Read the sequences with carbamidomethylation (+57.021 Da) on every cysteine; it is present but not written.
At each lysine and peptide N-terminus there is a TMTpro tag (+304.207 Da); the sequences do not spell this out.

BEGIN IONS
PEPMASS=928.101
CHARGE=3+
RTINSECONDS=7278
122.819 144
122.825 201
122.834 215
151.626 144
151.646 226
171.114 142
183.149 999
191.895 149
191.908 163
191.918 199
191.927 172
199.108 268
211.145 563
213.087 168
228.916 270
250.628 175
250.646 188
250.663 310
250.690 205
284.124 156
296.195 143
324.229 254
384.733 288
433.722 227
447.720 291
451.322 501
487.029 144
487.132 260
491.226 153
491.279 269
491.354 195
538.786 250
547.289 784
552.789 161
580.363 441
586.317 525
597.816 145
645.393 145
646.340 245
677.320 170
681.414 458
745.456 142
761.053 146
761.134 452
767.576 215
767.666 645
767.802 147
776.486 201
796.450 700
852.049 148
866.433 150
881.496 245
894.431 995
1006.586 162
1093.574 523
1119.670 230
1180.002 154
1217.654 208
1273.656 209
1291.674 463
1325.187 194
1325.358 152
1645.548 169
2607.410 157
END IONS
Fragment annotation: 451.322 [y1], 1291.674 [y9], 580.363 [y2], 646.340 [y9 2+], 1273.656 [y9-H2O], 776.486 [y4], 866.433 [y13 2+], 597.816 [y8 2+]
Suggested sequence: AS(ph)LS(ph)PMDEPVPDSESPVEK, probability 0.70; else ASLS(ph)PMDEPVPDSES(ph)PVEK, probability 0.15; else none of these, probability 0.15
Protein's organism: Mus musculus

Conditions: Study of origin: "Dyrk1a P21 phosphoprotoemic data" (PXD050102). The sample originates from Mus musculus. Recorded for this sample: material: whole brain; time: postnatal day 21; extract: phosphopeptide immunoaffinity enrichment. Proteins were proteolysed with trypsin. Mass spectrometer: Orbitrap Fusion. Fragmentation method: HCD.